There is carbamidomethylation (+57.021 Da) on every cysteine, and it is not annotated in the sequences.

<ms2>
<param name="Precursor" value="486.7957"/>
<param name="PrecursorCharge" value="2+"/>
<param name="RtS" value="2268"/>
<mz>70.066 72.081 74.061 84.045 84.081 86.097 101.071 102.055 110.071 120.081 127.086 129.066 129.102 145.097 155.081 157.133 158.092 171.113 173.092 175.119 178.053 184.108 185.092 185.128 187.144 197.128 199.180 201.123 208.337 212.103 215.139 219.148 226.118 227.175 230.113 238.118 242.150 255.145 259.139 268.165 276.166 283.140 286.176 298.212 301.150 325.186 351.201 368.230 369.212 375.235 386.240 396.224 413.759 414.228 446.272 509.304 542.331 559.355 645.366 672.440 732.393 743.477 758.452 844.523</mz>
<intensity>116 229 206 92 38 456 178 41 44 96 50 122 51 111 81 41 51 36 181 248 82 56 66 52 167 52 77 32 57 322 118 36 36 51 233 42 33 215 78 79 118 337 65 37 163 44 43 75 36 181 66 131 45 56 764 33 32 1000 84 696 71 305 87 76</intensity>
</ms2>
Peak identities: 72.081 = V immonium, 74.061 = T immonium, 86.097 = L/I immonium, 101.071 = a2, 129.066 = b2, 145.097 = int(AT-CO), 155.081 = int(AT-H2O), 157.133 = int(AL-CO), 158.092 = y1-NH3, 171.113 = int(AV), 173.092 = int(AT), 175.119 = y1, 185.128 = int(AL), 199.180 = int(LL-CO), 201.123 = int(VT), 212.103 = b3-H2O, 227.175 = int(LL), 230.113 = b3, 259.139 = y2-NH3, 268.165 = int(TAL-H2O), 276.166 = y2, 283.140 = b4-H2O, 286.176 = int(TAL), 298.212 = int(ALL), 301.150 = b4, 375.235 = y3, 396.224 = b5-H2O, 413.759 = y8-H2O²⁺, 446.272 = y4, 509.304 = b6-H2O, 542.331 = y5-NH3, 559.355 = y5, 672.440 = y6, 743.477 = y7, 844.523 = y8
Peptide matches:
  GATALLAVTR | almost certain, 99%
Modified residues: none
Formula: C42H77N13O13
Calculated mass: 971.5764 Da
Precursor error: +0.5 ppm
Protein's organism: Amycolatopsis mediterranei
Neutral mass: 971.577 Da

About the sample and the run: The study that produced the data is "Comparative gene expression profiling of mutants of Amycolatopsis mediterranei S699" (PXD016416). The sample comes from Amycolatopsis mediterranei S699. Experimental condition: material: cells. Enzyme used for proteolysis: trypsin. Instrument = Q Exactive.